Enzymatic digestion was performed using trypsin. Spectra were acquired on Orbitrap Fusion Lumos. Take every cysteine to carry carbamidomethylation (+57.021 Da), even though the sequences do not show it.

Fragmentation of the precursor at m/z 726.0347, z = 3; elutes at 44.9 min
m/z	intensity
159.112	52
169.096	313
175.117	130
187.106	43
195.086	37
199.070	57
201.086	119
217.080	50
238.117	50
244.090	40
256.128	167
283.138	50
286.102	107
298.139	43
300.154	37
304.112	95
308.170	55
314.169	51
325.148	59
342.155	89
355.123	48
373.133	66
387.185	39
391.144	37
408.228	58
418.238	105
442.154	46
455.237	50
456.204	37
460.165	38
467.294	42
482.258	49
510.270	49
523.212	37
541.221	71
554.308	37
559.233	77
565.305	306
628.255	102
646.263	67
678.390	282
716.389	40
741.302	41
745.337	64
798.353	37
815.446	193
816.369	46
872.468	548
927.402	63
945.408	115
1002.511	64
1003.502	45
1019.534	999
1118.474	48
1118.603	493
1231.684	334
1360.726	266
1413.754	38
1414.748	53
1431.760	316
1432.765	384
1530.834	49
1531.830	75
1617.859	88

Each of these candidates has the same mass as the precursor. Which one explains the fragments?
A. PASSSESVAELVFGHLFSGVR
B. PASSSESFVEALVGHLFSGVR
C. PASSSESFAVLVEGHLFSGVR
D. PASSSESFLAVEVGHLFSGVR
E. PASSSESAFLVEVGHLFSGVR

A, peptide PASSSESVAELVFGHLFSGVR. Matches (b and y ions) = 23 for A, 13 for B, 13 for C, 13 for D and 13 for E.

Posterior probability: 0.99
Fragment matches:
internal-SV-CO: 159.112
b2: 169.096
y1: 175.117
internal-SV: 187.106
internal-GH: 195.086
internal-SE-H2O: 199.070
internal-AE: 201.086
internal-SE: 217.080
b3-H2O: 238.117
b3: 256.128
internal-SSE-H2O: 286.102
internal-VAE: 300.154
internal-SSE: 304.112
internal-GHL: 308.170
internal-AEL: 314.169
b4-H2O: 325.148
internal-FGH: 342.155
internal-ESVA: 387.185
internal-SSSE: 391.144
y7^2: 408.228
y4: 418.238
internal-FGHL: 455.237
y9^2: 510.270
b6-H2O: 541.221
b6: 559.233
y5: 565.305
b7-H2O: 628.255
b7: 646.263
y6: 678.390
y13^2: 716.389
b8: 745.337
b9-H2O: 798.353
y7: 815.446
b9: 816.369
y8: 872.468
b10-H2O: 927.402
b10: 945.408
y9-NH3: 1002.511
y9: 1019.534
y10: 1118.603
y11: 1231.684
y12: 1360.726
y13-H2O: 1413.754
y13-NH3: 1414.748
y13: 1431.760
y13 iso1: 1432.765
y14: 1530.834
y14 iso1: 1531.830
y15: 1617.859